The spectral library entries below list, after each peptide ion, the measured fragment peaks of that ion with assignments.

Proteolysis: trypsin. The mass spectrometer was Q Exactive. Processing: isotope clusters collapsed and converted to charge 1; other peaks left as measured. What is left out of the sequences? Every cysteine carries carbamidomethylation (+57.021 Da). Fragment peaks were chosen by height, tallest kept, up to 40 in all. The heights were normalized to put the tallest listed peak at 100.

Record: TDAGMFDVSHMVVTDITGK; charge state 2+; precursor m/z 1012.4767
101.0711, 16; 110.0712, 20 "immonium H"; 120.0804, 49 "immonium F"; 129.1019, 65 "y1-H2O"; 130.0861, 26 "y1-NH3"; 136.0751, 40; 147.1122, 56 "y1"; 157.0964, 10;
159.0765, 12 "internal TG"; 159.0912, 14; 175.1189, 14; 186.1226, 19 "y2-H2O"; 187.0708, 26 "internal DA"; 187.1427, 9; 204.1338, 59 "y2"; 214.5275, 9;
217.0815, 36 "b2"; 217.1324, 17; 226.1175, 10; 245.1276, 28; 275.0097, 9; 298.1383, 17; 305.1813, 100 "y3"; 345.1391, 24 "b4";
400.1823, 25; 418.2649, 39 "y4"; 455.2028, 17 "internal VSHM"; 511.3217, 20; 513.3210, 10; 634.3343, 34 "y6"; 643.8354, 13 "y12(2+)"; 733.4047, 22 "y7";
832.4688, 20 "y8"; 868.8994, 11 "y16(2+)"; 904.4387, 17 "y17(2+)"; 1187.5883, 30 "y11"; 1401.6831, 18 "y13"; 1409.4921, 12; 1548.7542, 28 "y14"; 2023.9120, 78
Estimated confidence: secure, 99%

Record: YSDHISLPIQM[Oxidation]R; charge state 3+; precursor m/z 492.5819
110.0711, 39 "immonium H"; 120.0803, 75; 129.1018, 24; 136.0750, 82 "immonium Y"; 147.1119, 18; 158.0914, 10 "y1-NH3"; 173.1277, 10; 175.1180, 33 "y1";
180.0624, 14; 183.1482, 42; 187.1066, 9; 187.1428, 18; 199.1794, 11; 211.1431, 12; 214.0854, 36; 258.1426, 11;
340.1237, 13 "internal SDH"; 344.1546, 11; 369.1864, 10; 386.2143, 61 "y3-CH4SO"; 425.2122, 21; 450.2105, 41 "y3"; 475.1909, 16 "a4"; 499.2961, 41 "y4-CH4SO";
503.1851, 18 "b4"; 540.2379, 13; 563.2934, 21 "y4"; 596.3479, 100 "y5-CH4SO"; 616.2675, 12 "b5"; 660.3461, 79 "y5"; 685.2875, 30 "b6-H2O"; 688.3074, 22;
703.2984, 24 "b6"; 749.3718, 11; 759.2611, 13; 781.4518, 75; 798.3690, 14 "b7-H2O"; 816.3909, 9 "b7"; 884.4648, 23; 983.3392, 13
Estimated confidence: secure, 99%

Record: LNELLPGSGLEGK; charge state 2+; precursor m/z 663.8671
110.0714, 3; 129.1024, 4 "y1-H2O"; 136.0751, 7; 173.1284, 4; 183.1122, 9; 199.1807, 4 "internal LL-CO"; 200.1391, 4 "a2"; 204.1333, 7 "y2";
211.1068, 12 "b2-NH3"; 215.1391, 3 "internal EL-CO"; 226.0817, 4 "internal NE-H2O"; 227.1735, 4 "internal LL"; 228.1331, 29 "b2"; 243.1323, 5 "internal EL"; 244.0916, 16 "internal NE"; 299.1359, 3 "internal PGSG";
312.1552, 3; 315.1626, 7 "y3-H2O"; 329.1809, 3 "a3"; 333.1757, 4 "y3"; 339.1648, 5 "b3-H2O"; 340.1484, 12 "b3-NH3"; 341.2181, 3; 357.1750, 54 "b3";
384.2204, 8; 412.2171, 5 "internal PGSGL"; 425.2378, 16; 453.2313, 8 "b4-NH3"; 470.2585, 14 "b4"; 503.2787, 3 "y5"; 541.2575, 11 "internal PGSGLE"; 590.3100, 3 "y6";
616.2927, 7; 627.3500, 3; 647.3344, 8 "y7"; 726.3723, 9 "y8-H2O"; 744.3845, 100 "y8"; 857.4694, 18 "y9"; 970.5466, 3 "y10"; 1151.6180, 3
Estimated confidence: secure, 99%

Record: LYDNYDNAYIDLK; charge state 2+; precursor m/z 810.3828
110.0714, 3; 119.0490, 3; 120.0809, 5; 129.1021, 13 "y1-H2O"; 130.0859, 10 "y1-NH3"; 136.0754, 100 "immonium Y"; 147.1123, 18 "y1"; 183.1124, 4;
183.1489, 3; 185.0550, 3; 187.1432, 3; 193.0965, 4; 201.1228, 3; 207.1118, 3; 230.0765, 10 "internal DN"; 249.1592, 55 "a2";
250.1176, 3 "internal NY-CO"; 251.1022, 3 "internal YD-CO"; 260.1961, 25 "y2"; 277.1539, 11 "b2"; 278.1126, 3 "internal NY"; 279.0974, 6 "internal YD"; 301.1143, 7 "internal DNA"; 375.2229, 18 "y3";
392.1808, 10 "b3"; 393.1392, 8 "internal YDN"; 461.2018, 6; 464.1775, 5 "internal YDNA"; 488.3077, 9 "y4"; 624.2605, 3; 651.3693, 10 "y5"; 693.2407, 3;
722.4034, 6 "y6"; 790.4221, 5; 836.4501, 6 "y7"; 951.4794, 12 "y8"; 1114.5339, 4 "y9"; 1228.5579, 3; 1343.6117, 4 "y11"; 1344.5909, 3
Estimated confidence: secure, 99%